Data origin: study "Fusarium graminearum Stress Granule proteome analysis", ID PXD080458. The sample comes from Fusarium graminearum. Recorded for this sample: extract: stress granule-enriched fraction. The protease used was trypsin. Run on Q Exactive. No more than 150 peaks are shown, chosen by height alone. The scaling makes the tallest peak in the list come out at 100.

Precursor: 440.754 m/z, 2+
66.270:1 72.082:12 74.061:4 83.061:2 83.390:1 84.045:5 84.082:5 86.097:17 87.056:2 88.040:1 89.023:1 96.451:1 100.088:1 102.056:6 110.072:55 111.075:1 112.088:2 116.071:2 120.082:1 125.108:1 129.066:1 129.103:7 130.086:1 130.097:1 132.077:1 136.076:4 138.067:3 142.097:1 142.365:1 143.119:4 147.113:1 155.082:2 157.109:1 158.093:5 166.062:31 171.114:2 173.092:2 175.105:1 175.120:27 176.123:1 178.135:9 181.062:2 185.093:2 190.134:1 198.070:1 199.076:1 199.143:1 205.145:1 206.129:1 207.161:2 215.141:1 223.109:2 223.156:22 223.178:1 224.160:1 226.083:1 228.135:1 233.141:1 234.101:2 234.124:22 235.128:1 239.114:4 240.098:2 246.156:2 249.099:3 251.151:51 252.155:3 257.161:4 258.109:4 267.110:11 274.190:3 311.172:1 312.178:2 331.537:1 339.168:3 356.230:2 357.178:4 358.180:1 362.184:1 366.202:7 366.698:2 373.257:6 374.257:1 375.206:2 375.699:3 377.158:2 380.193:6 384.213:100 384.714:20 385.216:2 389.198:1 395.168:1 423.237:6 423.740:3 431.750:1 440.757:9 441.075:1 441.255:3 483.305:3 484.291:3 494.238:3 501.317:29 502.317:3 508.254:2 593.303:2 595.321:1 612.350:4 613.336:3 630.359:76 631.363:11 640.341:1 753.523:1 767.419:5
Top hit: LHEQVVR
Est. probability: 99%
Modifications: none
Theoretical neutral mass: 879.4926 Da
Matched intensity: 77%
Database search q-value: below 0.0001
Protein: Uncharacterized protein (FUG_LOCUS431686, A0A2H3FJ05)
Location: 174-180
Taxon: Gibberella zeae
Observed mass: 879.493 Da
Residues the ladder does not order: none
Peaks accounted for:
m/z 72.082: imm(V)
m/z 84.045: imm(E-H2O)
m/z 86.097: imm(L/I)
m/z 102.056: imm(E)
m/z 110.072: imm(H)
m/z 111.075: imm(H) 13C
m/z 112.088: imm(R-NH3)
m/z 157.109: y1-H2O
m/z 158.093: y1-NH3
m/z 175.120: y1
m/z 176.123: y1 13C
m/z 223.156: a2
m/z 224.160: a2 13C
m/z 228.135: QV internal
m/z 233.141: b2-H2O
m/z 239.114: HE-CO internal
m/z 240.098: EQ-H2O internal
m/z 249.099: HE-H2O internal
m/z 251.151: b2
m/z 252.155: b2 13C
m/z 257.161: y2-NH3
m/z 258.109: EQ internal
m/z 267.110: HE internal
m/z 274.190: y2
m/z 339.168: EQV-H2O internal
m/z 356.230: y3-NH3
m/z 357.178: EQV internal
m/z 358.180: EQV internal 13C
m/z 362.184: b3-H2O
m/z 373.257: y3
m/z 375.206: y6-H2O(2+)
m/z 375.699: y6-NH3(2+)
m/z 377.158: HEQ-H2O internal
m/z 380.193: b3
m/z 384.213: y6(2+)
m/z 384.714: y6(2+) 13C
m/z 385.216: y6(2+) 13C2
m/z 395.168: HEQ internal
m/z 431.750: precursor-H2O(2+)
m/z 440.757: precursor(2+)
m/z 441.255: precursor(2+) 13C
m/z 483.305: y4-H2O
m/z 484.291: y4-NH3
m/z 494.238: HEQV internal
m/z 501.317: y4
m/z 502.317: y4 13C
m/z 508.254: b4
m/z 612.350: y5-H2O
m/z 613.336: y5-NH3
m/z 630.359: y5
m/z 631.363: y5 13C
m/z 767.419: y6